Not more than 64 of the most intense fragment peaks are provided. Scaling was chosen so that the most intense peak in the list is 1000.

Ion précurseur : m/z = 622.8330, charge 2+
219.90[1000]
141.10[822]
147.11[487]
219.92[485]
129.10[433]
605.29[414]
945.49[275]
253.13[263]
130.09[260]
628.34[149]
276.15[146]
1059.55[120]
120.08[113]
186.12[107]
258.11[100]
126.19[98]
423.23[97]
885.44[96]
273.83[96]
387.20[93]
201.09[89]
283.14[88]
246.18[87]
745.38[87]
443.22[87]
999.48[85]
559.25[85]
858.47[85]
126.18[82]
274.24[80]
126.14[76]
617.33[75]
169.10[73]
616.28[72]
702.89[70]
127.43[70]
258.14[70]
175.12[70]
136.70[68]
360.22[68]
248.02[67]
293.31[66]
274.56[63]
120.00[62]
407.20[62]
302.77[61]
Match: K[+57.0215]NSLQEQNVK [80%]; [+57.0215]-KNSLQEQNVK [10%]
Observed mass: 1243.651 Da
Peak labels (first sequence): [(147.11, "y1"), (129.10, "y1-18"), (945.49, "y8"), (130.09, "y1-17"), (628.34, "b5"), (1059.55, "y9"), (885.44, "b7"), (387.20, "b3"), (283.14, "b2-17"), (246.18, "y2"), (745.38, "y6"), (443.22, "b7^2"), (999.48, "b8"), (858.47, "y7"), (617.33, "y5"), (360.22, "y3")]

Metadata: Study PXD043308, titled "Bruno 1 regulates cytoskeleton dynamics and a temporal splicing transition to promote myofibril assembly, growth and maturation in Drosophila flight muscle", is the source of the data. The biological source of the sample is Drosophila melanogaster. Conditions of this sample: material: flight muscle. Protein digestion was performed with trypsin. Spectra were recorded on Q Exactive HF using HCD fragmentation.